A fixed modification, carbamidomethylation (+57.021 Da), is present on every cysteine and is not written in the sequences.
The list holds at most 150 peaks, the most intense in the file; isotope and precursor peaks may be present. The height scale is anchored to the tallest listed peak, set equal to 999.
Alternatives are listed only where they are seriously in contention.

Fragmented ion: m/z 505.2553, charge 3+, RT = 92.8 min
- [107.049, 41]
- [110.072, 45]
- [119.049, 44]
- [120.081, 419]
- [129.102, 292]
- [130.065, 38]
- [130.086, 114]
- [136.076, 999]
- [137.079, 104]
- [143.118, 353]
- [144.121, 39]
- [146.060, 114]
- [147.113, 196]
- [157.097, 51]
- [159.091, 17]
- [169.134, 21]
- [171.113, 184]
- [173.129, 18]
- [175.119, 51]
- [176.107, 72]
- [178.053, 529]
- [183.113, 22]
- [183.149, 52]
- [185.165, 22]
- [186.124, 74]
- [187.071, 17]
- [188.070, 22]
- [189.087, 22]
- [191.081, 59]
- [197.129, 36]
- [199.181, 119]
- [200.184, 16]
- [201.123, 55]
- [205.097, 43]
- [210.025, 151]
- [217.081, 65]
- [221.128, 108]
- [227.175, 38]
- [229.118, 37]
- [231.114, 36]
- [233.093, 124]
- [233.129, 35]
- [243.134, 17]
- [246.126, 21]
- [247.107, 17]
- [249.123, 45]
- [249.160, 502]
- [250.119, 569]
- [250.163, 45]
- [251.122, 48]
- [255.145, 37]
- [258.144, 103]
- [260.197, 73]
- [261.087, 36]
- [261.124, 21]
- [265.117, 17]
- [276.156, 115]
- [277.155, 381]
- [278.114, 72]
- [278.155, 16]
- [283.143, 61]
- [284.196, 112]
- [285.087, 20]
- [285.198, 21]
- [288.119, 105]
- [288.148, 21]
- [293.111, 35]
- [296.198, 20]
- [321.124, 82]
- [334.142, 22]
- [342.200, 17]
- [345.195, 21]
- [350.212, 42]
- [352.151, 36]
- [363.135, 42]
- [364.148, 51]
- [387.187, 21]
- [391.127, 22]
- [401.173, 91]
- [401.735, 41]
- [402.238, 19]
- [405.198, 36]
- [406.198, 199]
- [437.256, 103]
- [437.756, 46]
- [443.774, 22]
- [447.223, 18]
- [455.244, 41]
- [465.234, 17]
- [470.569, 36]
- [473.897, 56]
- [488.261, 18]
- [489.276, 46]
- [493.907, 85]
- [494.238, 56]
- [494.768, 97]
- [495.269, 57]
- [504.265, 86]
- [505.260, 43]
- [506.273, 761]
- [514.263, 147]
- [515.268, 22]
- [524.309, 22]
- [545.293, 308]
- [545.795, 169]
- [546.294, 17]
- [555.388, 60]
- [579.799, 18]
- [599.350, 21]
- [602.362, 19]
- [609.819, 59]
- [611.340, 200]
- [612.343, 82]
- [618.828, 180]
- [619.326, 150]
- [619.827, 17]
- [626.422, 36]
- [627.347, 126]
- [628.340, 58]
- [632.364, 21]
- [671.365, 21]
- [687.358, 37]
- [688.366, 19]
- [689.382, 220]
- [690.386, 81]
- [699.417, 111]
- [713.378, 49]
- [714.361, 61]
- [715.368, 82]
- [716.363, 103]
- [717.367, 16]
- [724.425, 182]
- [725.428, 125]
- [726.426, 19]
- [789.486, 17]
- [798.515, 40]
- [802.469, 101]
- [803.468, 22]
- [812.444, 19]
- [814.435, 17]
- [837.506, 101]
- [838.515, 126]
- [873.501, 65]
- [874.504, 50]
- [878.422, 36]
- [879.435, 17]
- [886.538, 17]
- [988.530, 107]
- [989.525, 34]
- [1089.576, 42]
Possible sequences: {"NYFTDALGKVEEK": "99%"}
Modifications: none; Chemical formula: C68H104N16O23; Monoisotopic mass: 1512.7460 Da; Explained intensity: 40%; Backbone bonds with an ion: 10 of 12; Source protein: Receptor expression-enhancing protein (NEMVEDRAFT_v1g231023, A7SW66); Residues: 23-35; Taxon: Nematostella vectensis; Order taken from the database: N1-Y2, K9-V10
Peaks accounted for: y1 at 147.113; y2 at 276.156; y3 at 405.198; y5 at 632.364; y6 at 689.382; y6²⁺ at 345.195; y7 at 802.469; y7²⁺ at 401.735; y8 at 873.501; y8²⁺ at 437.256; y9 at 988.530; y9²⁺ at 494.768; y10 at 1089.576; y10²⁺ at 545.293; y11²⁺ at 618.828; b2 at 278.114; y1-H2O at 129.102; y1-NH3 at 130.086; y2-H2O at 258.144; y3-H2O at 387.187; y6-H2O at 671.365; y11-H2O²⁺ at 609.819; b2-NH3 at 261.087; a2 at 250.119; internal-TDA at 288.119; internal-FTD at 364.148; imm(F) at 120.081; imm(Y) at 136.076; imm(Y) 13C at 137.079; a2 13C at 251.122; y7²⁺ 13C at 402.238; y8²⁺ 13C at 437.756; y9²⁺ 13C at 495.269; y10²⁺ 13C at 545.795; y10²⁺ 13C2 at 546.294; y11²⁺ 13C at 619.326; y11²⁺ 13C2 at 619.827; y6 13C at 690.386; y7 13C at 803.468; y8 13C at 874.504; y9 13C at 989.525
Likely also present: GLLLSTYIK/2 at m/z 504.31, with b2 at 171.113; y2 at 260.197; b3 at 284.196; y4 at 524.309; y5 at 611.340; y6 at 724.425; y7 at 837.506

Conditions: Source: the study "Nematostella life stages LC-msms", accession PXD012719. The sample was obtained from Nematostella vectensis. The proteins had been digested by trypsin. For these measurements the instrument was Q Exactive and fragmentation was done by HCD.